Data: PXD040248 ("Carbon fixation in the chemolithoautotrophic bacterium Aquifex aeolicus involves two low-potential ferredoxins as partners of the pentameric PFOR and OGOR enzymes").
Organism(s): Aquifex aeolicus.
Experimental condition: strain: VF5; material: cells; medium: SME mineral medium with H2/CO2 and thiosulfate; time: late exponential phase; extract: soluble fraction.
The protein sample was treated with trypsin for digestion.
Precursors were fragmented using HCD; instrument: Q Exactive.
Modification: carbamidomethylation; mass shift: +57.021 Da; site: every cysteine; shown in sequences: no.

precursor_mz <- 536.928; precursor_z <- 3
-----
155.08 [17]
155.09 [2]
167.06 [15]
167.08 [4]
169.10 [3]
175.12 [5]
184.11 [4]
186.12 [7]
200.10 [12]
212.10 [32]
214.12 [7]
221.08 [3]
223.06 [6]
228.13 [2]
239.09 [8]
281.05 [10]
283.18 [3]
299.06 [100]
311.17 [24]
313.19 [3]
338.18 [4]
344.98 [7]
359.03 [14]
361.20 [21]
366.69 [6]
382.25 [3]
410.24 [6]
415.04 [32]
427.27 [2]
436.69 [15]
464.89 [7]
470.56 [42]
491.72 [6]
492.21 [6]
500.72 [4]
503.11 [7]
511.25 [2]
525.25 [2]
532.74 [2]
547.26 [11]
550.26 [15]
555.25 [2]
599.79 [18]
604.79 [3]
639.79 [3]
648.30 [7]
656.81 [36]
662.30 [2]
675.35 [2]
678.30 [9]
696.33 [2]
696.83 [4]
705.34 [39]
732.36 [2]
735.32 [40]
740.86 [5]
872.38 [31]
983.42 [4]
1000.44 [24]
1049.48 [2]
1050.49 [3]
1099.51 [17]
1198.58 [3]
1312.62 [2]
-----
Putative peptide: GAAPNVVQHGMGEWR
Certainty: 99%
Could also be: nothing close
Chemical formula: C69H105N23O20S | Theoretical neutral mass: 1607.7627 Da | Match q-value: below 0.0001 | Protein: Uncharacterized protein (aq_199, O66578) | Location: 193-207 | Protein's organism: Aquifex aeolicus | Precursor neutral mass: 1607.762 Da | Residues whose order the peaks leave open: G1-A2, G12-E13
Ion assignments: int AP = 169.10 | y_1 = 175.12 | int PN-CO = 184.11 | int NV-CO = 186.12 | b_3 = 200.10 | int PN = 212.10 | int NV = 214.12 | int VQ = 228.13 | int PNV = 311.17 | int NVV = 313.19 | y_2 = 361.20 | int PNVV = 410.24 | y_7++ = 436.69 | y_12+++ = 470.56 | y_8-H2O++ = 491.72 | y_8-NH3++ = 492.21 | y_8++ = 500.72 | y_4 = 547.26 | y_9++ = 550.26 | y_10++ = 599.79 | y_11-NH3++ = 648.30 | y_11++ = 656.81 | int PNVVQH = 675.35 | y_5 = 678.30 | y_12-H2O++ = 696.33 | y_12-NH3++ = 696.83 | y_12++ = 705.34 | y_6 = 735.32 | y_13++ = 740.86 | y_7 = 872.38 | y_8-NH3 = 983.42 | y_8 = 1000.44 | y_9 = 1099.51 | y_10 = 1198.58 | y_11 = 1312.62